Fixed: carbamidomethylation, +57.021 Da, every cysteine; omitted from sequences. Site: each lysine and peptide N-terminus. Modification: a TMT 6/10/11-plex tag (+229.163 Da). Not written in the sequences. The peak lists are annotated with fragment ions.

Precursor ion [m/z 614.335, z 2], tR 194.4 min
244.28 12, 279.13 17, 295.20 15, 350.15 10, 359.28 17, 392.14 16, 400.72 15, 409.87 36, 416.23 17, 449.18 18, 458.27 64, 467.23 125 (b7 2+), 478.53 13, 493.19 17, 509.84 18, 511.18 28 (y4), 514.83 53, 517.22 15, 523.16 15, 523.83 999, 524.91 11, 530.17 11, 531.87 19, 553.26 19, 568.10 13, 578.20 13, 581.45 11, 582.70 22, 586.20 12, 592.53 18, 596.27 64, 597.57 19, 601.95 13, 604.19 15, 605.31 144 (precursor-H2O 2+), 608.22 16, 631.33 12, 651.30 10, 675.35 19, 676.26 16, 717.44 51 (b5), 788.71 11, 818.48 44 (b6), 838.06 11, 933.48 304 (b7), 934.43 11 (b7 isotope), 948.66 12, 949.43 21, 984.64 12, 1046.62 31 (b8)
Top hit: SVTSLTDLY 99%
PTMs: only the fixed ones
Chemical formula: C52[13C]4H91N10[15N]O19
Calculated mass: 1226.6597 Da
Intensity explained: 29%
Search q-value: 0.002
Species: Rattus norvegicus
Order not shown by the fragments: S1-L5

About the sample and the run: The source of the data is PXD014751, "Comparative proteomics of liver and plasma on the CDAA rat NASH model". Origin (species): Rattus norvegicus. Sample conditions: strain: Han Wistar (RjHan:WI); time: 12 weeks on diet; diet: CDAA and CSAA animals mixed in one TMT plex. Protease for the digest: trypsin. Instrument: Orbitrap Fusion Lumos, CID. Fragment masses are of low resolution, good to about 0.5 m/z.